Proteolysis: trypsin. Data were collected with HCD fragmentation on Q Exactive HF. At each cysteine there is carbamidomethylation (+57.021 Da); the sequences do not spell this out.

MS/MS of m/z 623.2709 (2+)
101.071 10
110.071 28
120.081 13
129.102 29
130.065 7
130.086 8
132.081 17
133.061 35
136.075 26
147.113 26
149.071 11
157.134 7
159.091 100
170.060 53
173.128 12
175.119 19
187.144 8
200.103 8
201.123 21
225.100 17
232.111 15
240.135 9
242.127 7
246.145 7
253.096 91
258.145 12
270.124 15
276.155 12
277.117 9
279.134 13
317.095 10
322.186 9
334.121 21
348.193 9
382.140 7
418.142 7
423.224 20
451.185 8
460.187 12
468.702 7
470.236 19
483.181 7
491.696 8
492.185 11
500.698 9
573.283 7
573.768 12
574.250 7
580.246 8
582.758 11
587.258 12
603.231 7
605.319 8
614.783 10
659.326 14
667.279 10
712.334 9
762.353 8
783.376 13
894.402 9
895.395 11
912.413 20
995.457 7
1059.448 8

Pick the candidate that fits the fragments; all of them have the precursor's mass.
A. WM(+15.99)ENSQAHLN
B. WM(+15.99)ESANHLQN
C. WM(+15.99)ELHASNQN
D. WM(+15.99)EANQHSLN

Best fit: D
In terms of matched b and y ions, the counts are 7 for A, 5 for B, 5 for C and 9 for D.

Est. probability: 0.99
Fragment matches:
* 101.071 = imm Q
* 110.071 = imm H
* 133.061 = y1
* 159.091 = imm W
* 246.145 = y2
* 270.124 = b2-CH4SO
* 334.121 = b2
* 470.236 = y4
* 491.696 = b8-H2O++
* 492.185 = b8-NH3++
* 500.698 = b8++
* 712.334 = y6
* 783.376 = y7
* 894.402 = y8-H2O
* 895.395 = y8-NH3
* 912.413 = y8
* 995.457 = y9-CH4SO
* 1059.448 = y9